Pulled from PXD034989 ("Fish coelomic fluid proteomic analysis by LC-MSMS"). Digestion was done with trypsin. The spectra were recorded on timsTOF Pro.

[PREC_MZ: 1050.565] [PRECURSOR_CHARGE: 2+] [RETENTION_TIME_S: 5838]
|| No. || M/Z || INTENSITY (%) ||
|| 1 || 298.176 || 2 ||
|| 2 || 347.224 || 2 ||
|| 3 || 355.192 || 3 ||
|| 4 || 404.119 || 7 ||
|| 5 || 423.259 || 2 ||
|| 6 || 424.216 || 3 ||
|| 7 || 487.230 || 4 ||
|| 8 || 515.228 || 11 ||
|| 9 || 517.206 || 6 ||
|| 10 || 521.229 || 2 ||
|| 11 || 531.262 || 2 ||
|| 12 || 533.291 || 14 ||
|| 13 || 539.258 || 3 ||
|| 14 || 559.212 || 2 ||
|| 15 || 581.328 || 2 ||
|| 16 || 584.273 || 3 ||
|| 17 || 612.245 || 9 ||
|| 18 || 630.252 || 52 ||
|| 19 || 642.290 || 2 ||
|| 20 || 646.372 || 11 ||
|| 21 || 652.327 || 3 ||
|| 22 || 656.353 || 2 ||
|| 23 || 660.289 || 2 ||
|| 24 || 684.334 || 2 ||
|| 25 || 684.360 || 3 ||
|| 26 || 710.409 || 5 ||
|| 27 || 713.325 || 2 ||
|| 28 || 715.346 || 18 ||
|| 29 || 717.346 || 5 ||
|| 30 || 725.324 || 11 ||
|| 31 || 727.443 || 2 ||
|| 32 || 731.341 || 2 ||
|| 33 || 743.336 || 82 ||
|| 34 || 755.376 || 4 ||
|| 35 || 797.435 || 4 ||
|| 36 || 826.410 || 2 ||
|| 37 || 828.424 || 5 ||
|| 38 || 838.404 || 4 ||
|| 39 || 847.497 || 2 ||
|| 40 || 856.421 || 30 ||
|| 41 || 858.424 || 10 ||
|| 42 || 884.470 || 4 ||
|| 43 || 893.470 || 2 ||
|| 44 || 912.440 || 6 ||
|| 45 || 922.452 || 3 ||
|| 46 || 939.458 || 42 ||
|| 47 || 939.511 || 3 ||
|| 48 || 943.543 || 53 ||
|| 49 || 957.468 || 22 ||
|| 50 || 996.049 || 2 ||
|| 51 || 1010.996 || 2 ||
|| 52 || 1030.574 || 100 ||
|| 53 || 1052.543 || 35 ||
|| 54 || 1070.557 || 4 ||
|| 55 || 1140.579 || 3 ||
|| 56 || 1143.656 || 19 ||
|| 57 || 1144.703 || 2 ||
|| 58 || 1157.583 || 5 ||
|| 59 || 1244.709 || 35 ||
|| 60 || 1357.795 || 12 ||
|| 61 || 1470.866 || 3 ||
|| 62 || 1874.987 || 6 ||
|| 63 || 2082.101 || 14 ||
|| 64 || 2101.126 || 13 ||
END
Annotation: [(1030.574, "y8"), (1143.656, "y9 +L"), (1244.709, "y10 +T"), (1357.795, "y11 +I"), (1470.866, "y12 +I"), (515.228, "b4"), (630.252, "b5 +D"), (743.336, "b6 +I"), (856.421, "b7 +I"), (957.468, "b8 +T"), (1070.557, "b9 +L"), (612.245, "b5-H2O"), (725.324, "b6-H2O"), (838.404, "b7-H2O"), (939.458, "b8-H2O"), (1052.543, "b9-H2O"), (684.334, "b11-NH3++"), (487.230, "a4"), (715.346, "a6"), (828.424, "a7")]
Rank 1: ERDNDIITLQWLIQQSK, moderate; else ERDNIDITLQWLIQQSK, very weak
The peaks leave doubt about the order of one residue pair.
Precursor neutral mass: 2099.115 Da